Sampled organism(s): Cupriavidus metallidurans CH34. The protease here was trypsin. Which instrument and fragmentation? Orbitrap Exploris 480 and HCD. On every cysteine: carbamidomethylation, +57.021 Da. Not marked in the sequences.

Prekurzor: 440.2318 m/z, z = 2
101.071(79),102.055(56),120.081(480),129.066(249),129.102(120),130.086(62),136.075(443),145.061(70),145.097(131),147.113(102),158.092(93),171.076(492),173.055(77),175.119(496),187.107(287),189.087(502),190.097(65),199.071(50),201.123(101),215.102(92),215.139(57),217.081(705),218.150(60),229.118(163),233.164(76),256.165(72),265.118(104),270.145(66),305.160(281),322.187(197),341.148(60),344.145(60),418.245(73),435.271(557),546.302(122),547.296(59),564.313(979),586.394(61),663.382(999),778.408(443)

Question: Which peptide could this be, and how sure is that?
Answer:
* TDVEIFR, probability 0.99

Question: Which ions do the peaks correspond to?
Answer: 102.055 is imm E; 120.081 is imm F; 158.092 is y1-NH3+; 175.119 is y1+; 187.107 is DV-CO internal; 189.087 is a2+; 199.071 is b2-H2O+; 201.123 is VE-CO internal; 215.102 is DV internal; 217.081 is b2+; 229.118 is VE internal; 305.160 is y2-NH3+; 322.187 is y2+; 344.145 is DVE internal; 418.245 is y3-NH3+; 435.271 is y3+; 546.302 is y4-H2O+; 564.313 is y4+; 663.382 is y5+; 778.408 is y6+

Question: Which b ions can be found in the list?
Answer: b2.

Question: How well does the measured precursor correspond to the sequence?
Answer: The error is -0.8 ppm, given a calculated m/z of 440.2322.

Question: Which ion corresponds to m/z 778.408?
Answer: The peak at m/z 778.408 belongs to y6+, i.e. the last 6 residues (DVEIFR), charge 1+.

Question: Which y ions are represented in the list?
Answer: y1, y2, y3, y4, y5 and y6.